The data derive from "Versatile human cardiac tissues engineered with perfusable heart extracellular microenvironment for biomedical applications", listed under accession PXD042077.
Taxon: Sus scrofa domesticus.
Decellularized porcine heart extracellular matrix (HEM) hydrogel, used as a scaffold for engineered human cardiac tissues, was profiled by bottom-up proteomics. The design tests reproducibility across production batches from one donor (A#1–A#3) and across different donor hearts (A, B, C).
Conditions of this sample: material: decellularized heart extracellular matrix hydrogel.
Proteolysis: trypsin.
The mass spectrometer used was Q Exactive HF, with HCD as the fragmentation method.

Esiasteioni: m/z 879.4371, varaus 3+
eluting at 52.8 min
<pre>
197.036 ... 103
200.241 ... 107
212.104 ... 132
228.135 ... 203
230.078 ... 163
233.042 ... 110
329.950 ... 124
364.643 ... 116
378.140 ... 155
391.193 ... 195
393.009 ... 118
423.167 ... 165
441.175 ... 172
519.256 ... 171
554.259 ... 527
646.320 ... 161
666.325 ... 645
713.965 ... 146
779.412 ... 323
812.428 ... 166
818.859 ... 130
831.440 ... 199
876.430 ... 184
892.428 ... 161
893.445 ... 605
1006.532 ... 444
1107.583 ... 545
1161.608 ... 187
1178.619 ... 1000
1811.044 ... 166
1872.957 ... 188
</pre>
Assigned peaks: 391.193 (y3), 519.256 (y4), 666.325 (y5), 779.412 (y6), 893.445 (y7), 1006.532 (y8), 1107.583 (y9), 1178.619 (y10), 230.078 (b2), 441.175 (b4), 554.259 (b5), 876.430 (y7-NH3), 1161.608 (y10-NH3), 423.167 (b4-H2O), 212.104 (int. PN), 228.135 (int. NI)
Likeliest peptide: (cam)-DGPNIQTSFLDNVATLNIFQTDR
Certainty: moderate, 75%